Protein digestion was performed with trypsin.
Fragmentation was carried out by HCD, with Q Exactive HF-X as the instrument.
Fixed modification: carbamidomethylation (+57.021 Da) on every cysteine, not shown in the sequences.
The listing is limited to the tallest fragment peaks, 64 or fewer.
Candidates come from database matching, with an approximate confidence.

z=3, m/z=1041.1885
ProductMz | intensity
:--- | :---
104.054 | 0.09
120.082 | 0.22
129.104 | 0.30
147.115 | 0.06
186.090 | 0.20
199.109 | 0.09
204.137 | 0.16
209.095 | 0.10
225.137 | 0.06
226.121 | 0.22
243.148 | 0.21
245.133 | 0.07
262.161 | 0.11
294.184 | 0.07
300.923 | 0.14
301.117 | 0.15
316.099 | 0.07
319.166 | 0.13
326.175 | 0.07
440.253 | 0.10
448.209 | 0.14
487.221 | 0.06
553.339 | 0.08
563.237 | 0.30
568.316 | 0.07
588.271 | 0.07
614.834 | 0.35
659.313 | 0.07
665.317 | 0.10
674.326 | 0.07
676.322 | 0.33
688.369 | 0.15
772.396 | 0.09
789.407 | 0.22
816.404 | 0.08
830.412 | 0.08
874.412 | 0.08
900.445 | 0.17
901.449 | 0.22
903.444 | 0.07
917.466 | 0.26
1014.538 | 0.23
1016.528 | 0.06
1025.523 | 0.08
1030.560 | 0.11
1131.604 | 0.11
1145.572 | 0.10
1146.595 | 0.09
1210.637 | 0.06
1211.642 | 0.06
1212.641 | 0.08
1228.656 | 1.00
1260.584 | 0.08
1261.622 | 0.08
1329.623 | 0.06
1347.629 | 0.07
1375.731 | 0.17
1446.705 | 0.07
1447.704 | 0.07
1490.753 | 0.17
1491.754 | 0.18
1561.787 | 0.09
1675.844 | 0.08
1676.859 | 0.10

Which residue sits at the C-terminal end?
Lysine (K)

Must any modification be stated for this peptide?
No, there is none to report.

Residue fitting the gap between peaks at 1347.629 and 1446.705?
For a gap of 99.076, the match is valine (V), with residue mass 99.068.

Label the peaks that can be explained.
147.115 (y1), 204.137 (y2), 319.166 (y3), 448.209 (y4), 563.237 (y5), 676.322 (y6), 789.407 (y7), 917.466 (y8), 1030.560 (y9), 1131.604 (y10), 1228.656 (y11), 614.834 (y11 2+), 1375.731 (y12), 688.369 (y12 2+), 1490.753 (y13), 1561.787 (y14), 1675.844 (y15), 243.148 (b2), 568.316 (b5), 830.412 (b7), 901.449 (b8), 1014.538 (b9), 1145.572 (b10), 1347.629 (b12), 674.326 (b12 2+), 1446.705 (b13), 816.404 (b15 2+), 129.104 (y1-H2O), 900.445 (y8-NH3), 1210.637 (y11-H2O), 1211.642 (y11-NH3), 772.396 (y14-H2O 2+), 225.137 (b2-H2O), 226.121 (b2-NH3), 1329.623 (b12-H2O), 665.317 (b12-H2O 2+), 186.090 (internal NA), 199.109 (internal PT), 245.133 (internal LM), 301.117 (internal NAD), 326.175 (internal PID), 440.253 (internal PTIQ), 553.339 (internal PTIQI), 588.271 (internal PIDFD), 659.313 (internal PIDFDA), 104.054 (imm. M), 120.082 (imm. F), 1212.641 (y11-NH3 M+1), 1447.704 (b13 M+1), 1491.754 (y13 M+1), 1676.859 (y15 M+1)

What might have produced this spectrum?
NKPIDFDALMDSVNADFPTIQILDEDGK
Probability correct: 99%
Runners-up: nothing close

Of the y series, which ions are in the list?
y1, y2, y3, y4, y5, y6, y7, y8, y9, y10, y11, y12, y13, y14 and y15.

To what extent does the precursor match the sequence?
Calculated m/z: 1041.1727; error: +15.2 ppm.

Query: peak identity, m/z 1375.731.
mz=1375.731; ion=y12; description=the last 12 residues (FPTIQILDEDGK), charge 1+

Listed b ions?
b2, b5, b7, b8, b9, b10, b12, b13 and b15.